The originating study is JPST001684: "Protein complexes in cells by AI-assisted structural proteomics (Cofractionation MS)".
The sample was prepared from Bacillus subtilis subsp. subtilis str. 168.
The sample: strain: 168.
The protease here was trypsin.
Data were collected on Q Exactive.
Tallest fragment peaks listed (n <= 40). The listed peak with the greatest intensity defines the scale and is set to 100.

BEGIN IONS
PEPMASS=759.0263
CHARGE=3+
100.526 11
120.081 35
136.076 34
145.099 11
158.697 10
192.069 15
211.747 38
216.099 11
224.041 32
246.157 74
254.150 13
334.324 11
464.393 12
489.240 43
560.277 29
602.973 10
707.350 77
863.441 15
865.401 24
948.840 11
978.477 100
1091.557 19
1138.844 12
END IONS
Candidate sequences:
  ISAAYGDYQTNIDGVFAAGDAR: probable, 90%
Modified residues: none | Formula: C99H147N27O35 | Calculated mass: 2274.0553 Da | Mass error: +0.8 ppm | Intensity explained: 70% | Backbone bonds with an ion: 7 of 21 | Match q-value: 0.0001 | Neutral mass: 2274.057 Da
Ion assignments:
120.081 F immonium
136.076 Y immonium
216.099 internal TN
246.157 y2
254.150 b3-H2O
489.240 y5
560.277 y6
707.350 y7
863.441 y9
978.477 y10
1091.557 y11